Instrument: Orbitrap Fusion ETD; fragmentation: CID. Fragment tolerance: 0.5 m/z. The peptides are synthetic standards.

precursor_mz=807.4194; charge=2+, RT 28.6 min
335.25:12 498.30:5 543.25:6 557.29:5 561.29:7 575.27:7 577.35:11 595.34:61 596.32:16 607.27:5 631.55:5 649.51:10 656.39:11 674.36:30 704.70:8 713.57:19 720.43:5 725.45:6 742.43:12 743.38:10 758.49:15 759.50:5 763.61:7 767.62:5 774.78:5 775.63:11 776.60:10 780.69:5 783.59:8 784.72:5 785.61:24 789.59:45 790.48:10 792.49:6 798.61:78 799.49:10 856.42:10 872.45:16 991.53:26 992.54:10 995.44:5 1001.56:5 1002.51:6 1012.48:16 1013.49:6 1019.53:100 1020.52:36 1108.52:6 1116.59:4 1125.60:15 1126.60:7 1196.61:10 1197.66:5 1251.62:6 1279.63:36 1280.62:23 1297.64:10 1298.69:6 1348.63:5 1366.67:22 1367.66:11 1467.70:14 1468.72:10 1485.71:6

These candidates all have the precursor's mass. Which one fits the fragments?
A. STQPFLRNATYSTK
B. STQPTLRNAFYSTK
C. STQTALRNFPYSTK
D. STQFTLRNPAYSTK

Final answer: C, STQTALRNFPYSTK. Matched b and y ions: 13 for A, 11 for B, 19 for C and 11 for D.

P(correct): 99%
Ion assignments:
335.25	y3
498.30	y4
577.35	y5-H2O
595.34	y5
596.32	y5 M+1
649.51	y11++
713.57	y12++
742.43	y6
758.49	b7
759.50	b7 M+1
798.61	precursor-H2O++
856.42	y7
872.45	b8
991.53	a9
995.44	y8-NH3
1001.56	b9-H2O
1002.51	b9-NH3
1012.48	y8
1013.49	y8 M+1
1019.53	b9
1020.52	b9 M+1
1108.52	y9-NH3
1116.59	b10
1125.60	y9
1126.60	y9 M+1
1196.61	y10
1197.66	y10 M+1
1251.62	a11
1279.63	b11
1297.64	y11
1298.69	y11 M+1
1348.63	b12-H2O
1366.67	b12
1367.66	b12 M+1
1467.70	b13
1468.72	b13 M+1